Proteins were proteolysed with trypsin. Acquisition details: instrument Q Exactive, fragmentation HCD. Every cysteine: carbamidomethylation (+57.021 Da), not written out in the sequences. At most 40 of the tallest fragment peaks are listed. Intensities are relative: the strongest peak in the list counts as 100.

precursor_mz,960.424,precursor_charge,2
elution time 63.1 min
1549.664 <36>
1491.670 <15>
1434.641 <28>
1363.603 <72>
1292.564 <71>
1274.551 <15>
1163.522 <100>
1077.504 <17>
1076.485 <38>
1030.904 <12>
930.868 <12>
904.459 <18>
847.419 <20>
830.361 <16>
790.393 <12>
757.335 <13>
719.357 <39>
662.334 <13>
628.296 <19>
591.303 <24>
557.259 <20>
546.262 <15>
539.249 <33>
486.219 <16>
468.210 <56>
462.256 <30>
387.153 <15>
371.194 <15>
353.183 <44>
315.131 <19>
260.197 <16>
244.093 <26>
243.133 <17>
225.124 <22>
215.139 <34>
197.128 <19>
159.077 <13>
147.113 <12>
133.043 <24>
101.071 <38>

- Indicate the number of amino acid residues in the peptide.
  20 residues in total.

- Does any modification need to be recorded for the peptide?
  Yes, specifically deamidation on N9.

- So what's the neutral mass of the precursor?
  Applying (m/z − 1.00728) × 2 yields 1918.833 Da.

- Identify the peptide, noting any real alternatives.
  ELQDAAESN[+0.9840]GGGAGAESDLK
Match probability: 95%

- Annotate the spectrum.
  101.071,Q immonium
147.113,y1
215.139,a2
225.124,b2-H2O
243.133,b2
244.093,internal-QD
260.197,y2
315.131,internal-QDA
353.183,b3-H2O
371.194,b3
387.153,internal-DAAE
462.256,y4
468.210,b4-H2O
486.219,b4
539.249,b5-H2O
557.259,b5
591.303,y5
628.296,b6
662.334,y6
719.357,y7
757.335,b7
790.393,y8
830.361,y18-H2O²⁺
847.419,y9
1076.485,y12
1163.522,y13
1274.551,y14-H2O
1292.564,y14
1363.603,y15
1434.641,y16
1549.664,y17

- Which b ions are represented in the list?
  b2, b3, b4, b5, b6 and b7.

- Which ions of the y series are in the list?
  y1, y2, y4, y5, y6, y7, y8, y9, y12, y13, y14, y15, y16 and y17.

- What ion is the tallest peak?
  m/z 1163.522 corresponds to y13, i.e. the last 13 residues (SNGGGAGAESDLK), charge 1+.

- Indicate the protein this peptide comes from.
  AT-rich interaction domain 1A (ARID1A, A0A8V0YQD7, Gallus gallus), residues 59 to 78.